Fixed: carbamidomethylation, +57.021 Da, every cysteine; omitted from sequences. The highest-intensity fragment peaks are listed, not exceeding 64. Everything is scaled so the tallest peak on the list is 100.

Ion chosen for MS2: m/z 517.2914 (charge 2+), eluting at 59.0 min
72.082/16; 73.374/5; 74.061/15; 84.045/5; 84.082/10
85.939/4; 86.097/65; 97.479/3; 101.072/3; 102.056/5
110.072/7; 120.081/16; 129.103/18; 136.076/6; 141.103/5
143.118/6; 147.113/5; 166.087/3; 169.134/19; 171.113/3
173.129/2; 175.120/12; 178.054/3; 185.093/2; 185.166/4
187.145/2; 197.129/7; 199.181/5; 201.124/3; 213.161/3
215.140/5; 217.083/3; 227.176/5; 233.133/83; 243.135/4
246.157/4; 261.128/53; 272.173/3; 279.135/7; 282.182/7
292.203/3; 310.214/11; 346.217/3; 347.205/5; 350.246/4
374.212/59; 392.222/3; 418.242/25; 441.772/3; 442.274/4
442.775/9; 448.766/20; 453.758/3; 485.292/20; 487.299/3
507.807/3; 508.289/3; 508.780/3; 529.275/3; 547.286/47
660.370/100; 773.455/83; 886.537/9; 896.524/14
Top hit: M(ox)LLLEATAR
Confidence: high
Modified residues: oxidation on M1
Elemental formula: C44H80N12O14S
Calculated monoisotopic mass: 1032.5638 Da
Precursor mass error: +4.3 ppm
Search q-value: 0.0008
Order not fixed by the main ion series: none
Marked peaks:
74.061  imm(T)
84.045  imm(E-H2O)
86.097  imm(L/I)
102.056  imm(E)
175.120  y1
197.129  b2-CH4SO
199.181  int. LL-CO
215.140  int. LE-CO
227.176  int. LL
233.133  a2
243.135  int. LE
246.157  y2
261.128  b2
310.214  b3-CH4SO
346.217  a3
347.205  y3
374.212  b3
418.242  y4
485.292  precursor-CH4SO 2+
487.299  b4
508.289  precursor-H2O 2+
508.780  precursor-NH3 2+
529.275  y5-H2O
547.286  y5
660.370  y6
773.455  y7
886.537  y8

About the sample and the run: The sample was digested using trypsin. The measurements used Q Exactive as the mass spectrometer and HCD for fragmentation.